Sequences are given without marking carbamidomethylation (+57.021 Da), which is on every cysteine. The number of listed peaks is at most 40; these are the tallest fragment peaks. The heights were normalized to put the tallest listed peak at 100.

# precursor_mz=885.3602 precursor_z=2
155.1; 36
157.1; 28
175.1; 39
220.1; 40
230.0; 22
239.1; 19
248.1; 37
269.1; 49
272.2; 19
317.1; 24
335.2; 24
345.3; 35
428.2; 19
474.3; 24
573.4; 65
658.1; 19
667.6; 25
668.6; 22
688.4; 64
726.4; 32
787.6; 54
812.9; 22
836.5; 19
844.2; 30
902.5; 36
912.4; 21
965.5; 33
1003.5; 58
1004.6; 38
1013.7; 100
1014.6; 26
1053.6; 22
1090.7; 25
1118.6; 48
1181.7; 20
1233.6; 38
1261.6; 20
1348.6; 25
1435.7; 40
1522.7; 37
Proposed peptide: CSSSDDDTDVDVEGLR
Assignment confidence: 0.99
Modifications: only the fixed ones; Chemical formula: C67H108N20O34S; Calculated monoisotopic mass: 1768.7058 Da; Error: +0.1 ppm; Share of listed intensity explained: 57%; Bond coverage: 13 of 15; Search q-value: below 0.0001; Protein: Pre-B-cell leukemia transcription factor-interacting protein 1 (Pbxip1, Q3TVI8); Protein positions: 141-156; Measured neutral mass: 1768.706 Da; Residues the ladder does not order: C1-S2, G14-L15
Peak annotations:
* 157.1 = y1-H2O+
* 175.1 = y1+
* 220.1 = a2+
* 230.0 = b2-H2O+
* 248.1 = b2+
* 317.1 = b3-H2O+
* 335.2 = b3+
* 345.3 = y3+
* 474.3 = y4+
* 573.4 = y5+
* 688.4 = y6+
* 787.6 = y7+
* 902.5 = y8+
* 1003.5 = y9+
* 1004.6 = y9+ iso1
* 1118.6 = y10+
* 1233.6 = y11+
* 1348.6 = y12+
* 1435.7 = y13+
* 1522.7 = y14+

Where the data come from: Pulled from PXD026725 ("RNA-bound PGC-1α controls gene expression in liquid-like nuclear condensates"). Derived from Mus musculus. Protease: trypsin. Fragment masses are of low resolution, good to about 0.5 m/z.